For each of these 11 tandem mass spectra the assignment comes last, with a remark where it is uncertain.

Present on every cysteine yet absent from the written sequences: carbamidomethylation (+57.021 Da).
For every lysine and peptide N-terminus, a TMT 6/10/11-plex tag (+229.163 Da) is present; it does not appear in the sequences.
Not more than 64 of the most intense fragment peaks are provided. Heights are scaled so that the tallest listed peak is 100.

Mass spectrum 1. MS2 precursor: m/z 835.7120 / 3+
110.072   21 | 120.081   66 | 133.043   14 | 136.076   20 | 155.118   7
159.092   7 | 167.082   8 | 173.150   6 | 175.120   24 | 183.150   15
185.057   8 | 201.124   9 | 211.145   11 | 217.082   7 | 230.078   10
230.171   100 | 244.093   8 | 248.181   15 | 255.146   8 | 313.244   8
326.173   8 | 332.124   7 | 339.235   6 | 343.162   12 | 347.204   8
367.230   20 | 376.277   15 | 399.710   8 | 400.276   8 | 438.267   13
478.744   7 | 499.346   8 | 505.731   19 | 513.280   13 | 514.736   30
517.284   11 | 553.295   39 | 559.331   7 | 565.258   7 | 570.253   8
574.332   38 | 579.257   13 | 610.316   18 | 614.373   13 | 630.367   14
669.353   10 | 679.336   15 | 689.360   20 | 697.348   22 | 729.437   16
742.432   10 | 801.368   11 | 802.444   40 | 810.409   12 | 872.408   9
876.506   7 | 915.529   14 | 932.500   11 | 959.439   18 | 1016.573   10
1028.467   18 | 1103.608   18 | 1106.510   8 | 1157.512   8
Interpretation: HADGSFS(+79.97)DEM(+15.99)STILDNLATR
ID confidence: 0.90
Alternatives: HADGS(+79.97)FSDEM(+15.99)STILDNLATR - 0.05
The peaks do not settle the modification site.
Molecular formula: C98[13C]4H163N27[15N]O41PS
Precursor neutral mass: 2504.114 Da
Order taken from the database: F6-M10, N16-L17, A18-T19
Assignments for the leading candidate: H immonium (110.072); F immonium (120.081); y1 (175.120); int(DN) (230.078); cleaved tag (230.171); int(ADG) (244.093); a1 (339.235); int(LDN) (343.162); y3 (347.204); b1 (367.230); b2 (438.267); b8-H3PO4 2+ (514.736); b3 (553.295); y5 (574.332); b9-H3PO4 2+ (579.257); b4 (610.316); a5 (669.353); b5-H2O (679.336); y6 (689.360); b5 (697.348); y7 (802.444); y8 (915.529); y9 (1016.573); b8-H3PO4 (1028.467); y10 (1103.608); b9-H3PO4 (1157.512)

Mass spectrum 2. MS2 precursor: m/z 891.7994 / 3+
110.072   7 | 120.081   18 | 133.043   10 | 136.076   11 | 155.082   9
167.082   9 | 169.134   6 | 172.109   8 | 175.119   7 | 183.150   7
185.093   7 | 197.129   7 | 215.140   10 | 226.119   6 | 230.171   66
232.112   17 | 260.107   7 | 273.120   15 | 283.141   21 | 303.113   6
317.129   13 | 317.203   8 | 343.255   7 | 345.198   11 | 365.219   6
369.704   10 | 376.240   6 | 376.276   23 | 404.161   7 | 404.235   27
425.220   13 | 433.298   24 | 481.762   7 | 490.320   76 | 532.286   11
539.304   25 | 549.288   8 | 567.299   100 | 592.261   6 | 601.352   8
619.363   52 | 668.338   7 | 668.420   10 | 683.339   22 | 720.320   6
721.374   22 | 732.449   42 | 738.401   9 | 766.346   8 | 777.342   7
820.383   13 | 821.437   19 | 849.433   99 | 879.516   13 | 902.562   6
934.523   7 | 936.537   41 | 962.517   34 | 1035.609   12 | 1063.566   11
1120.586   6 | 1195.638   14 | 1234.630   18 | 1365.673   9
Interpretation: SSYPGQITGNMICVGFLEGGK
ID confidence: 0.99
Molecular formula: C112[13C]8H191N27[15N]2O35S2
Precursor neutral mass: 2672.376 Da
Order taken from the database: P4-G5
Assignments: F immonium (120.081); C(cam) immonium (133.043); Y immonium (136.076); int(PG) (155.082); int(IT-H2O) (197.129); int(IT) (215.140); cleaved tag (230.171); int(CV-CO) (232.112); int(CV) (260.107); int(TGN) (273.120); int(PGQ) (283.141); int(GNM) (303.113); int(CVG) (317.129); b1 (317.203); a2 (376.240); y1 (376.276); int(TGNM) (404.161); b2 (404.235); y2 (433.298); y3 (490.320); a3 (539.304); b3-H2O (549.288); b3 (567.299); y4-H2O (601.352); y4 (619.363); b5 (721.374); y5 (732.449); a6 (821.437); b6 (849.433); y6 (879.516); a7 (934.523); y7 (936.537); b7 (962.517); y8 (1035.609); b8 (1063.566); b9 (1120.586); y9 (1195.638); b10 (1234.630); b11 (1365.673)

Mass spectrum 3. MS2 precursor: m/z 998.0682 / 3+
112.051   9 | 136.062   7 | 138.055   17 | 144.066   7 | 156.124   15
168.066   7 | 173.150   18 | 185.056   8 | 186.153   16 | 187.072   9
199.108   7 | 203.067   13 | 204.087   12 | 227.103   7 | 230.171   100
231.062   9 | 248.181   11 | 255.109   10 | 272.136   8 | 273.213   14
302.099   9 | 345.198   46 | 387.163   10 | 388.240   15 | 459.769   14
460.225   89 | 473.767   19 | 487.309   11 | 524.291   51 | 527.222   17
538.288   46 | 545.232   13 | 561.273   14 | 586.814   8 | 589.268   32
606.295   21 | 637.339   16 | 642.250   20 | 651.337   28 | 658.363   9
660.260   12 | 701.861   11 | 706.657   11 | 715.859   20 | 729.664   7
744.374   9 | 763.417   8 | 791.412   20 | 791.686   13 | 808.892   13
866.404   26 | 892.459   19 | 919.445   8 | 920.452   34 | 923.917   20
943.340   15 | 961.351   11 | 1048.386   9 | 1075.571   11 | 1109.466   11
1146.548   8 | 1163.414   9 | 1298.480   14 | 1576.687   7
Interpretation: DDEKEPEEGEDDRDS(+79.97)AN(+0.98)GEDDS
ID confidence: 0.85
Alternatives: DDEKEPEEGEDDRDSAN(+0.98)GEDDS(+79.97) - 0.15
The peaks do not settle the modification site.
Molecular formula: C108[13C]8H177N28[15N]2O60P
Precursor neutral mass: 2991.183 Da
Order taken from the database: R13-S22
Assignments for the leading candidate: y2-H2O (203.067); cleaved tag (230.171); int(GED) (302.099); b1 (345.198); int(DDR) (387.163); b2 (460.225); b4 2+ (473.767); b5 2+ (538.288); a3 (561.273); b6 2+ (586.814); b3 (589.268); b7 2+ (651.337); b8 2+ (715.859); b9 2+ (744.374); b10 2+ (808.892); b11 2+ (866.404); b12 2+ (923.917); y10-H3PO4 (1048.386); b5 (1075.571); y11-H3PO4 (1163.414)

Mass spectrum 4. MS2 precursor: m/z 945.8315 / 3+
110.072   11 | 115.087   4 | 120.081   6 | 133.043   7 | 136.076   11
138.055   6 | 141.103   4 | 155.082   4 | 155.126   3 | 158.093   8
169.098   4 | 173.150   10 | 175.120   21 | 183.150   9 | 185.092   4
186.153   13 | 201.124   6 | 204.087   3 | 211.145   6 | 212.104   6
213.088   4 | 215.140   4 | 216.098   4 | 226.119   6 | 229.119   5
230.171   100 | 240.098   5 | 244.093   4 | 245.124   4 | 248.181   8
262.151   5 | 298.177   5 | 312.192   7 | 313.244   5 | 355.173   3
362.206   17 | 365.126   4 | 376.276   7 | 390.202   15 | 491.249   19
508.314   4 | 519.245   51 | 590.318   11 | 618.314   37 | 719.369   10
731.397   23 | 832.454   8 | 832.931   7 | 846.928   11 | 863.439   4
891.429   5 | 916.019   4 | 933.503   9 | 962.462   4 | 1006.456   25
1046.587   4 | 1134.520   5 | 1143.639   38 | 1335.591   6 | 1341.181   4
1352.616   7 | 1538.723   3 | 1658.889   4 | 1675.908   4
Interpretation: CEVLCN(+0.98)QSNKPITLTVEQSR
ID confidence: 0.95
Molecular formula: C113[13C]8H205N31[15N]2O40S2
Precursor neutral mass: 2834.473 Da
Order taken from the database: S8-N9, T15-Q18
Assignments: C(cam) immonium (133.043); y1-NH3 (158.093); y1 (175.120); int(PI-CO) (183.150); int(TV) (201.124); int(PI) (211.145); int(IT) (215.140); int(QS) (216.098); int(EV) (229.119); cleaved tag (230.171); int(N(+0.98)Q) (244.093); y2-NH3 (245.124); y2 (262.151); int(PIT) (312.192); a1 (362.206); b1 (390.202); a2 (491.249); b2 (519.245); a3 (590.318); b3 (618.314); y6 (719.369); b4 (731.397); y7 (832.454); b10 2+ (846.928); a5 (863.439); b5 (891.429); y8 (933.503); b6 (1006.456); y9 (1046.587); b7 (1134.520); y10 (1143.639); b9 (1335.591)

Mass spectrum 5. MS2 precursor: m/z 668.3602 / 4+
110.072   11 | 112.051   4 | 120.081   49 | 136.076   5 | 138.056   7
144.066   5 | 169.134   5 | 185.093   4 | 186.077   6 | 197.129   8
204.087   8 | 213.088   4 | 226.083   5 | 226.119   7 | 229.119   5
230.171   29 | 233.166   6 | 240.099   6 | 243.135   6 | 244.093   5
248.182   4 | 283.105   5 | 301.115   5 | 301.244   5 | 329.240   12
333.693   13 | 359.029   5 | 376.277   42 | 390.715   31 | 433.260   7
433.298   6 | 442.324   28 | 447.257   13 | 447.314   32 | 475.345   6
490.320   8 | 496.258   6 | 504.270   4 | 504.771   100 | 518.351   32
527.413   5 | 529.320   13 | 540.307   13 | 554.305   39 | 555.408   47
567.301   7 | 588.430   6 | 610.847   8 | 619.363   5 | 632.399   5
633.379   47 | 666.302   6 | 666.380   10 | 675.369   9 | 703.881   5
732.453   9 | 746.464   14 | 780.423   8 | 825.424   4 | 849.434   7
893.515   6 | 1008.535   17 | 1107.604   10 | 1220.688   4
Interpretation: LGEHNIN(+0.98)VLEGNEQFIDAAK
ID confidence: 0.98
Molecular formula: C112[13C]8H190N28[15N]2O38
Precursor neutral mass: 2669.412 Da
Order taken from the database: L1-E3, N12-E13, Q14-F15
Assignments: H immonium (110.072); F immonium (120.081); int(NE-H2O) (226.083); int(IN(+0.98)) (229.119); cleaved tag (230.171); int(LE) (243.135); int(NE) (244.093); int(EGN-H2O) (283.105); int(EGN) (301.115); b4 2+ (333.693); y1 (376.277); b5 2+ (390.715); b6 2+ (447.257); y2 (447.314); b7-NH3 2+ (496.258); b7 2+ (504.771); y3 (518.351); b3 (529.320); b8 2+ (554.305); b9 2+ (610.847); y4 (633.379); b4 (666.380); b10 2+ (675.369); b11 2+ (703.881); y5 (746.464); b5 (780.423); b13 2+ (825.424); b6 (893.515); b7 (1008.535); b8 (1107.604); b9 (1220.688)

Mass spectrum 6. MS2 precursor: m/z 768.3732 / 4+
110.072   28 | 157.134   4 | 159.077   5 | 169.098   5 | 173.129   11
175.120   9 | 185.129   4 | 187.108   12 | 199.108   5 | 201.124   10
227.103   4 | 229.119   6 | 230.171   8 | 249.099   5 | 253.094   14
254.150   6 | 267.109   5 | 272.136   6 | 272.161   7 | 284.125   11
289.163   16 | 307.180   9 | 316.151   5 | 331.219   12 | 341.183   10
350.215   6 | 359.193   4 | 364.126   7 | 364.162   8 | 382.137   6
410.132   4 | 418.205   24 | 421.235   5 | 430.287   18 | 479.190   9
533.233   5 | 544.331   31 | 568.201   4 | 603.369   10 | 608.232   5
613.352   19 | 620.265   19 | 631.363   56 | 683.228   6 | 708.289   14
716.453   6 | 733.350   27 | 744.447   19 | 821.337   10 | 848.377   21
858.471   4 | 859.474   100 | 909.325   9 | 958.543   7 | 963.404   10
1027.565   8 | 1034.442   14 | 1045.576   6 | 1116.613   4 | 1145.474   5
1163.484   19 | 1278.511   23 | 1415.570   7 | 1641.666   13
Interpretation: TVNSLN(+0.98)VSAISIPEHDEADDISDENR
ID confidence: 0.99
Molecular formula: C124[13C]4H205N34[15N]O52
Precursor neutral mass: 3069.464 Da
Order taken from the database: I10-I12, P13-E14
Assignments: H immonium (110.072); int(AI-CO) (157.134); int(SA) (159.077); int(VS-H2O) (169.098); int(SL-CO) (173.129); y1 (175.120); int(AI) (185.129); int(VS) (187.108); int(PE-CO) (199.108); int(SL) (201.124); int(PE) (227.103); int(LN(+0.98)) (229.119); cleaved tag (230.171); int(EH-H2O) (249.099); int(HD) (253.094); int(SAI-H2O) (254.150); int(EH) (267.109); y2-NH3 (272.136); int(SAI) (272.161); y2 (289.163); int(SLN(+0.98)) (316.151); b1 (331.219); int(SAIS) (359.193); int(EHD-H2O) (364.126); int(PEH) (364.162); int(EHD) (382.137); y3 (418.205); b2 (430.287); int(PEHD) (479.190); y4 (533.233); b3 (544.331); a4 (603.369); int(PEHDE) (608.232); b4-H2O (613.352); y5 (620.265); b4 (631.363); y12 2+ (708.289); a5 (716.453); y6 (733.350); b5 (744.447); y14 2+ (821.337); y7 (848.377); b6 (859.474); b7 (958.543); y8 (963.404); b8-H2O (1027.565); y9 (1034.442); b8 (1045.576); b9 (1116.613); y10-H2O (1145.474); y10 (1163.484); y11 (1278.511); y12 (1415.570); y14 (1641.666)

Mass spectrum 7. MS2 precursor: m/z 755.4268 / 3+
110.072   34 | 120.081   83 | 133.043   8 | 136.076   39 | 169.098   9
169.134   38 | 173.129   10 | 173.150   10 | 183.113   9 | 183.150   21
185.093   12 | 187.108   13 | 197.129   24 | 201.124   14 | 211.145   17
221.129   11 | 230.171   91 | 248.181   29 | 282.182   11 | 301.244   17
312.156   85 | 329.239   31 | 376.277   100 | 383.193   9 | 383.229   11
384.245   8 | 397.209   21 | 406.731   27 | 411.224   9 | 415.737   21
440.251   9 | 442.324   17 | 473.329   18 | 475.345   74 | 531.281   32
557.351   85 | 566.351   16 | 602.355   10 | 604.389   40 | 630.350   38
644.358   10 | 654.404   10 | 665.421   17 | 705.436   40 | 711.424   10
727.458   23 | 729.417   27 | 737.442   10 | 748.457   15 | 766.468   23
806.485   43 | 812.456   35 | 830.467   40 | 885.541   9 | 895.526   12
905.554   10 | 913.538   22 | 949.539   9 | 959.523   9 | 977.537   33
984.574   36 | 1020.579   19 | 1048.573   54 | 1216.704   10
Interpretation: PGM(+15.99)VVTFAPVN(+0.98)VTTEVK
ID confidence: 0.99
Molecular formula: C97[13C]8H172N20[15N]2O30S
Precursor neutral mass: 2263.259 Da
Order taken from the database: P1-G2, P9-V10
Assignments: F immonium (120.081); int(AP) (169.098); int(PV-CO) (169.134); int(VT-CO) (173.129); int(VT-H2O) (183.113); int(PV) (197.129); int(VT) (201.124); cleaved tag (230.171); int(PVN(+0.98)) (312.156); y1 (376.277); int(APVN(+0.98)) (383.193); b2 (384.245); int(PVN(+0.98)V) (411.224); y2 (475.345); b3 (531.281); b4-CH4SO (566.351); a4 (602.355); y3 (604.389); b4 (630.350); b5-CH4SO (665.421); y4 (705.436); b5 (729.417); b6-CH4SO (766.468); y5 (806.485); b6-H2O (812.456); b6 (830.467); y6 (905.554); b7-CH4SO (913.538); a7 (949.539); b7-H2O (959.523); b7 (977.537); b8-CH4SO (984.574); y7 (1020.579); b8 (1048.573); y9 (1216.704)

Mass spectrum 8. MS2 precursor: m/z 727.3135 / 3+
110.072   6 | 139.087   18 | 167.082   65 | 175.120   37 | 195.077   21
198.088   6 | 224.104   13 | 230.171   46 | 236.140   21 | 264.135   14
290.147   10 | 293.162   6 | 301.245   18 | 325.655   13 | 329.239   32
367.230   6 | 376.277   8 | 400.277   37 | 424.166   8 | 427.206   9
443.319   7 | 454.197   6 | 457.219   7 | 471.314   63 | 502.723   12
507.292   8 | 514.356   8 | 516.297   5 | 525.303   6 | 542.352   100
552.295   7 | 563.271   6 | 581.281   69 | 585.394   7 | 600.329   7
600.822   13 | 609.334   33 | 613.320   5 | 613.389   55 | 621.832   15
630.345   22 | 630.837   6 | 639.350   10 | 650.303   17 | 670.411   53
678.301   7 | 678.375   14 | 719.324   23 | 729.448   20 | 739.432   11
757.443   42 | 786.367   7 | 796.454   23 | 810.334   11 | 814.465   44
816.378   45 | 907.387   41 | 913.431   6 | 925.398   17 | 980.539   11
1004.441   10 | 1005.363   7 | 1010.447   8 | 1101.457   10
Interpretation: VAAAAGSGPS(+79.97)PPCS(+79.97)PGHDR
ID confidence: 0.99
Molecular formula: C81[13C]4H137N26[15N]O34P2S
Precursor neutral mass: 2178.919 Da
Order taken from the database: P9-P11, P12-S14, P15-G16
Assignments: H immonium (110.072); y1 (175.120); cleaved tag (230.171); y2 (290.147); a1 (301.245); y6-H3PO4 2+ (325.655); b1 (329.239); b2 (400.277); y3 (427.206); a3 (443.319); y8-H3PO4 2+ (454.197); b3 (471.314); y9-H3PO4 2+ (502.723); a4 (514.356); b4 (542.352); y5-H2O (563.271); y5 (581.281); a5 (585.394); b5 (613.389); y6-H3PO4 (650.303); b6 (670.411); a7 (729.448); b7-H2O (739.432); b7 (757.443); b8-H2O (796.454); y7-H3PO4 (810.334); b8 (814.465); y8-H3PO4 (907.387); b10-H3PO4 (980.539); y9-H3PO4 (1004.441); y8 (1005.363)

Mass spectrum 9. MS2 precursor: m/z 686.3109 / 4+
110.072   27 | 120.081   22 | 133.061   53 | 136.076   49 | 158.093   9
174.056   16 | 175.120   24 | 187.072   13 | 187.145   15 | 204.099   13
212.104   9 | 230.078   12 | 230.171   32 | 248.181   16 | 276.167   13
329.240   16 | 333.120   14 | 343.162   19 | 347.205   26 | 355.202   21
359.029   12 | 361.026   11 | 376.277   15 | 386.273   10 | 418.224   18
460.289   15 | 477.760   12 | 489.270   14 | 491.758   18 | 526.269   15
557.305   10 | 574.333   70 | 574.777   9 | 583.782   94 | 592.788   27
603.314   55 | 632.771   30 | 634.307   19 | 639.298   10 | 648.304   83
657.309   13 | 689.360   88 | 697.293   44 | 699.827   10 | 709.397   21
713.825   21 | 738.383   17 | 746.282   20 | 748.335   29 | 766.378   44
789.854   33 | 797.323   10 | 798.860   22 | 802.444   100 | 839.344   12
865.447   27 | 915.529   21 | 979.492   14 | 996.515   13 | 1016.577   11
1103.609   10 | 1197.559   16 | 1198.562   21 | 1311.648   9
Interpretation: RHADGS(+79.97)FS(+79.97)DEM(+15.99)STILDNLATR as its M+1 isotope
ID confidence: 0.90
Molecular formula: C104[13C]4H176N31[15N]O45P2S
Precursor neutral mass: 2741.214 Da (M+1 peak)
Order taken from the database: H2-D4, G5-E10
Assignments: H immonium (110.072); F immonium (120.081); y1-NH3 (158.093); y1 (175.120); cleaved tag (230.171); y2 (276.167); int(LDN) (343.162); y3 (347.205); b4 2+ (355.202); b1 (386.273); b6-H3PO4 2+ (418.224); y4 (460.289); b7-H3PO4 2+ (491.758); y5-NH3 (557.305); y5 (574.333); b9-H3PO4 2+ (632.771); y6 (689.360); b10-H3PO4 2+ (697.293); b4 (709.397); b10 2+ (746.282); y7 (802.444); y8 (915.529); y9 (1016.577); y10 (1103.609)

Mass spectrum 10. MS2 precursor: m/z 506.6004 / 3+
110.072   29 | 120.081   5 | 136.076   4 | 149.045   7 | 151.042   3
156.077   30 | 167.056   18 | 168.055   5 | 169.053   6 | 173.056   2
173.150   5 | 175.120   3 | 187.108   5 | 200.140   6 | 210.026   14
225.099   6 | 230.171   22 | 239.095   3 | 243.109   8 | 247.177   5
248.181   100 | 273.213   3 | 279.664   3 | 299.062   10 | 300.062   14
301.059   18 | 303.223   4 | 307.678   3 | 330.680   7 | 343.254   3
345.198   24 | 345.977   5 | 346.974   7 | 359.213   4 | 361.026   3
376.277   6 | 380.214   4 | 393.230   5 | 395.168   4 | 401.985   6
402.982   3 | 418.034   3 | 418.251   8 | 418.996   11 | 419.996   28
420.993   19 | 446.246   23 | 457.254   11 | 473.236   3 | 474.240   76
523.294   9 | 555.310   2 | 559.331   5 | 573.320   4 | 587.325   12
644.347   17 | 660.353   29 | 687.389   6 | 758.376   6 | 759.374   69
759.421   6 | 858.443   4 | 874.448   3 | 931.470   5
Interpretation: no peptide assigned
Precursor neutral mass: 1516.779 Da

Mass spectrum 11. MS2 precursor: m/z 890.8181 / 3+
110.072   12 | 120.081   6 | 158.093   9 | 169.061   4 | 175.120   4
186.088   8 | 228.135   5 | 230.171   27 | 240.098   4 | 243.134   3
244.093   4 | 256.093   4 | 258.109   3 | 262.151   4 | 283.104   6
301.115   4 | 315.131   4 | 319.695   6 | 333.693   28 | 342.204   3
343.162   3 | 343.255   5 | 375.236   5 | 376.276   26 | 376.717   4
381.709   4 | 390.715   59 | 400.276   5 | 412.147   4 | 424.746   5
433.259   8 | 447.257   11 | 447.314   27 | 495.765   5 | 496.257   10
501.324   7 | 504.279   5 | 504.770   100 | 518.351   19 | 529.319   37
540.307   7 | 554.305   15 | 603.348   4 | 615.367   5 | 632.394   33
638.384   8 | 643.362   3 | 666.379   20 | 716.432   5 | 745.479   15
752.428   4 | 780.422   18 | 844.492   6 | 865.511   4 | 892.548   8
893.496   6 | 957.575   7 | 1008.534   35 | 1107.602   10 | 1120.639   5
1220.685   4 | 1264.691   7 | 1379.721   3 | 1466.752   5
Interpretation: LGEHNIDVLEGNEQFINAAK as its M+1 isotope
ID confidence: 0.90
Molecular formula: C112[13C]8H191N29[15N]2O37
Precursor neutral mass: 2669.432 Da (M+1 peak)
Order taken from the database: E10-Q14
Assignments: H immonium (110.072); F immonium (120.081); int(NA-CO) (158.093); int(NA) (186.088); int(NI) (228.135); cleaved tag (230.171); int(EQ-H2O) (240.098); int(LE) (243.134); int(NE) (244.093); int(EQ) (258.109); int(EGN-H2O) (283.104); int(EGN) (301.115); b4 2+ (333.693); int(VLE) (342.204); int(NID) (343.162); b1 (343.255); y1 (376.276); b5-H2O 2+ (381.709); b5 2+ (390.715); b2 (400.276); b6 2+ (447.257); y2 (447.314); b7-H2O 2+ (495.765); b7-NH3 2+ (496.257); a3 (501.324); b7 2+ (504.770); y3 (518.351); b3 (529.319); b8 2+ (554.305); y4-NH3 (615.367); y4 (632.394); a4 (638.384); b4 (666.379); y5 (745.479); a5 (752.428); b5 (780.422); y6 (892.548); b7 (1008.534); b8 (1107.602); b9 (1220.685)

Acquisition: The material is from Mus musculus.